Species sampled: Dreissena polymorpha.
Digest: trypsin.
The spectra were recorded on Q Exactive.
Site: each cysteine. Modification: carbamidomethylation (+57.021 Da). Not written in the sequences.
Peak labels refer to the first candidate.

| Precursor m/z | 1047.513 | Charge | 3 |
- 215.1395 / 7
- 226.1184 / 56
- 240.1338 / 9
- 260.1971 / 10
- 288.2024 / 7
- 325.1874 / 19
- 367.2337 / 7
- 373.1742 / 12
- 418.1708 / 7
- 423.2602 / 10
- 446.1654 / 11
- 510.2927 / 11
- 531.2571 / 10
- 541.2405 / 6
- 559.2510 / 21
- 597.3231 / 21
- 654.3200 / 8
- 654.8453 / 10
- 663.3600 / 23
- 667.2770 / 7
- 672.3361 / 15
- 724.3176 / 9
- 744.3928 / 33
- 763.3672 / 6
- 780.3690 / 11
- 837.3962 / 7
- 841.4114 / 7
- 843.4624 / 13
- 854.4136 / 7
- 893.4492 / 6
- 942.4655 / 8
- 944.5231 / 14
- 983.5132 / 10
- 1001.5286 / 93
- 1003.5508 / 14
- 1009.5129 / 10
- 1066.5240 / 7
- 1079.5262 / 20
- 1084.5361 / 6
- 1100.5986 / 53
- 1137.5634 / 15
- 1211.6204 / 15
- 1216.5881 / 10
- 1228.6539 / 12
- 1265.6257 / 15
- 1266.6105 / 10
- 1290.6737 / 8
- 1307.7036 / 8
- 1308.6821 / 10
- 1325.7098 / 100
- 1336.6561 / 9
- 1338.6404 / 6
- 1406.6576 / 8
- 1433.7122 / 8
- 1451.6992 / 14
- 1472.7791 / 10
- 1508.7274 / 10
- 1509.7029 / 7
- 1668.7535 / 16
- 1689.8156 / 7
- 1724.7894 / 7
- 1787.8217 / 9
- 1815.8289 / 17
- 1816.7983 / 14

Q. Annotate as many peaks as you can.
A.
- int. PQ, 226.1184
- b3-H2O, 240.1338
- y2, 260.1971
- int. PQV, 325.1874
- b4, 373.1742
- y3, 423.2602
- int. SGDW, 446.1654
- y4, 510.2927
- a5, 531.2571
- b5-H2O, 541.2405
- b5, 559.2510
- y5, 597.3231
- b6-H2O, 654.3200
- y12-NH3^2, 654.8453
- y12^2, 663.3600
- b6, 672.3361
- y6, 744.3928
- y7, 843.4624
- y8, 944.5231
- y9-H2O, 983.5132
- y9, 1001.5286
- b9, 1009.5129
- y19^2, 1066.5240
- y10, 1100.5986
- b10, 1137.5634
- y11-NH3, 1211.6204
- y11, 1228.6539
- b11, 1265.6257
- y12-H2O, 1307.7036
- y12-NH3, 1308.6821
- y12, 1325.7098
- b12, 1336.6561
- b13, 1451.6992
- y13, 1472.7791
- b14, 1508.7274
- b15, 1668.7535
- y15, 1689.8156
- y16-NH3, 1787.8217
- b16, 1815.8289

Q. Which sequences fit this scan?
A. ISGDWILSHQQADGCFPQVGTVFSSYLK (confidence 0.99)